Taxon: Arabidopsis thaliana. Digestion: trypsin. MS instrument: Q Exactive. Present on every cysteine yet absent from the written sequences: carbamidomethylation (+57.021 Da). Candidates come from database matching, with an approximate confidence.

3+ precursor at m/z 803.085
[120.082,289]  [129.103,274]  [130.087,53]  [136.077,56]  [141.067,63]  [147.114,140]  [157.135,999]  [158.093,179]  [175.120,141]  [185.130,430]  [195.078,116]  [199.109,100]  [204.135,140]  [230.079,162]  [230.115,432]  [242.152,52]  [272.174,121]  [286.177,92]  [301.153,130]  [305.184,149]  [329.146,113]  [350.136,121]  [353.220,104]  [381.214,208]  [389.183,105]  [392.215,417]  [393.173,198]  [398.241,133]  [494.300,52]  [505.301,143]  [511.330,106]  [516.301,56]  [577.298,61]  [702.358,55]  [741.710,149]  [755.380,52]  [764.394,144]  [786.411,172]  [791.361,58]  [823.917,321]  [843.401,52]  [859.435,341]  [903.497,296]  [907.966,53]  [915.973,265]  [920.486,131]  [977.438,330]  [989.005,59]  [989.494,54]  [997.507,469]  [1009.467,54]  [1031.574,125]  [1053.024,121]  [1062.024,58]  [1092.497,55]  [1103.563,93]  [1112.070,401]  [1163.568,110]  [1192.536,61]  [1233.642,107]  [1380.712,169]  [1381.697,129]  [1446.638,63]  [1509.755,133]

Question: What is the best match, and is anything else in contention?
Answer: AITQYIAHEFSDKGNNLLSTGK (prob. 99%)

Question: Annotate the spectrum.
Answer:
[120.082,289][Imm-F]  [129.103,274][y1-H2O+]  [130.087,53][y1-NH3+]  [136.077,56][Imm-Y]  [141.067,63][?]  [147.114,140][y1+]  [157.135,999][a2+]  [158.093,179][?]  [175.120,141][?]  [185.130,430][b2+]  [195.078,116][?]  [199.109,100][?]  [204.135,140][y2+]  [230.079,162][?]  [230.115,432][TQ internal]  [242.152,52][?]  [272.174,121][?]  [286.177,92][b3+]  [301.153,130][DKG internal]  [305.184,149][y3+]  [329.146,113][?]  [350.136,121][FSD internal]  [353.220,104][?]  [381.214,208][?]  [389.183,105][?]  [392.215,417][y4+]  [393.173,198][?]  [398.241,133][?]  [494.300,52][?]  [505.301,143][y5+]  [511.330,106][?]  [516.301,56][y10++]  [577.298,61][b5+]  [702.358,55][?]  [741.710,149][y20+++]  [755.380,52][y14++]  [764.394,144][?]  [786.411,172][?]  [791.361,58][?]  [823.917,321][y15++]  [843.401,52][?]  [859.435,341][y16++]  [903.497,296][y9+]  [907.966,53][?]  [915.973,265][y17++]  [920.486,131][?]  [977.438,330][?]  [989.005,59][y18-NH3++]  [989.494,54][?]  [997.507,469][y18++]  [1009.467,54][?]  [1031.574,125][y10+]  [1053.024,121][y19-NH3++]  [1062.024,58][?]  [1092.497,55][?]  [1103.563,93][y20-NH3++]  [1112.070,401][y20++]  [1163.568,110][?]  [1192.536,61][?]  [1233.642,107][y12+]  [1380.712,169][y13+]  [1381.697,129][?]  [1446.638,63][?]  [1509.755,133][y14+]